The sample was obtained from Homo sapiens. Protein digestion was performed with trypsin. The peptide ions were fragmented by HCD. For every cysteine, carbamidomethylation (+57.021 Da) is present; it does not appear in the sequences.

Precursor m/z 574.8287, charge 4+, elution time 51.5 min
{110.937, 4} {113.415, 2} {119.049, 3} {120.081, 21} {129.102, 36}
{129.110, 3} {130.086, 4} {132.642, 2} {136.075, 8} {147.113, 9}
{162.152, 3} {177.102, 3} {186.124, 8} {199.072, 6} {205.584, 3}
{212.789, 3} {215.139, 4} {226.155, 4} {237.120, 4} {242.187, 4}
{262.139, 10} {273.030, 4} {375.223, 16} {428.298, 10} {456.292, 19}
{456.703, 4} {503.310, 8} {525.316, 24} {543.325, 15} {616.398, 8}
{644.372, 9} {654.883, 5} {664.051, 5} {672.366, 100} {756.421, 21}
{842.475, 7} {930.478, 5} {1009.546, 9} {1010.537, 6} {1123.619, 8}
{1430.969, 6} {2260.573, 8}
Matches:
* RVSLSEIGFGKLETYIKLDK (0.99)
Mods: none | Formula: C105H174N26O31 | Calculated monoisotopic mass: 2295.2838 Da | Intensity explained: 78% | Bonds covered: 11 of 19 | Organism: Homo sapiens | Precursor neutral mass: 2295.286 Da
Assignments:
120.081	b2-NH3²⁺
129.102	y1-H2O
130.086	y1-NH3
136.075	Y immonium
147.113	y1
186.124	internal GK
242.187	internal KL
262.139	y2
375.223	y3
428.298	a4
456.292	b4
503.310	y4
525.316	b5-H2O
543.325	b5
616.398	y5
644.372	b12²⁺
672.366	b6
756.421	y13²⁺
842.475	b8
1009.546	y8